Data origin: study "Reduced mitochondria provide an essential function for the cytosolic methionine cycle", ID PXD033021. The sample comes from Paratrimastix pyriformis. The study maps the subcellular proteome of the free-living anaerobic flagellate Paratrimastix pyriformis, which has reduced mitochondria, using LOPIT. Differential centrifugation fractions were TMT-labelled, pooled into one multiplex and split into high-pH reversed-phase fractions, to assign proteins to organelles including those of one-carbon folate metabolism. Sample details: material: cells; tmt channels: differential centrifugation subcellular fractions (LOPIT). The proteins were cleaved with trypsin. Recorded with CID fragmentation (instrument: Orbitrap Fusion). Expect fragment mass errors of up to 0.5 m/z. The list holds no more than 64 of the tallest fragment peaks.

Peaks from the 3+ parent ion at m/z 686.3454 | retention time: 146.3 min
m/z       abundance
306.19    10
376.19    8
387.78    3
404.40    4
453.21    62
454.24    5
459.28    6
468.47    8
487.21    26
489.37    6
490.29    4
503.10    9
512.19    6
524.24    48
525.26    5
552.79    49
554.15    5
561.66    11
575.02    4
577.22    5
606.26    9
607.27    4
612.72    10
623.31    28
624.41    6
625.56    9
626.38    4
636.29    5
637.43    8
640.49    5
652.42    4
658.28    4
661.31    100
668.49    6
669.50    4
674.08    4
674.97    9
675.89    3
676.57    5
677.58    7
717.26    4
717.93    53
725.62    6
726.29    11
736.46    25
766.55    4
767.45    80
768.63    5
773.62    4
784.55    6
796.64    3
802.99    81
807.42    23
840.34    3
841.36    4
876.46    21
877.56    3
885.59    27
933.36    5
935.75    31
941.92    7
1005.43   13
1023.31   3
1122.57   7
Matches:
#1 [TMT6plex]-NAC[Carbamidomethyl]TMESVQALVAFMR: 0.99
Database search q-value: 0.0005; Source protein: Phosphoserine aminotransferase (PAPYR_1542, A0ABQ8URU9); Order taken from the database: N1-V8, Q9-A10
Fragment assignments:
306.19: y2 +MR
453.21: y3 +F
524.24: y4 +A
623.31: y5 +V
736.46: y6 +L
468.47: y8++ +QA
1122.57: b8
661.31: b10++ +QA
717.93: b11++ +L
767.45: b12++ +V
802.99: b13++ +A
876.46: b14++ +F
941.92: b15++ +M
606.26: y5-NH3
1005.43: b7-H2O
561.66: y10++ or b8++
625.56: b9++ or y11++
807.42: y7 or b5
454.24: y3 13C
525.26: y4 13C
607.27: y5-NH3 13C
624.41: y5 13C